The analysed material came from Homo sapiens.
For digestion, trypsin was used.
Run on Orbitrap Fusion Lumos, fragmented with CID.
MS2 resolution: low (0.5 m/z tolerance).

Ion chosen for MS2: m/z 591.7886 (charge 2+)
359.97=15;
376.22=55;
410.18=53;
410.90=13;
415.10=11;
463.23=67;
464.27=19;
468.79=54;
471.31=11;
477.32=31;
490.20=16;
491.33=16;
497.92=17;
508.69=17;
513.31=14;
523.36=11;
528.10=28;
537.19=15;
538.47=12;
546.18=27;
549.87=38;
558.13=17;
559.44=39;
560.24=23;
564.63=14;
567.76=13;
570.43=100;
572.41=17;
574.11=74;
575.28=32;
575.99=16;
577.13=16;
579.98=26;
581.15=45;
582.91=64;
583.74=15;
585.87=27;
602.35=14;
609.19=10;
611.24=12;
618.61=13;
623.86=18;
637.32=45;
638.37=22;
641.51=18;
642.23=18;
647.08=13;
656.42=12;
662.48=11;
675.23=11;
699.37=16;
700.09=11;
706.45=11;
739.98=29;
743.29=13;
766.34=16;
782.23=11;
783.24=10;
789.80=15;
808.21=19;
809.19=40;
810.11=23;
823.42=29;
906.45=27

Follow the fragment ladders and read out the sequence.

With m/z 591.7886 and charge 2+, the precursor has a neutral mass of 1181.563 Da.

The y ions, taken from the C-terminus, build up from water plus a proton (19.018):
y1 376.22: +357.20 = K(+229.16)
y2 477.32: +101.10 = T
y3 637.32: +160.00 = C(+57.02)
y4 766.34: +129.02 = E
y5 823.42: +57.08 = G
MH+ minus the last y ion: 359.15 = a gap of unknown composition

Result: [gap 359.15]GEC(cam)TK(tmt), incomplete where a mass is shown.

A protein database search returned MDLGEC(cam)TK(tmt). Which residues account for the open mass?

359.15 = MDL (calculated 359.151)
Its calculated mass is 1181.562 Da, and the precursor gives 1181.563.

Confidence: 99%
Matched peaks: 582.91 = parent-H2O²⁺; 376.22 = y1; 468.79 = y6²⁺; 637.32 = y3; 477.32 = y2; 823.42 = y5; 546.18 = b5; 638.37 = y3 iso1; 766.34 = y4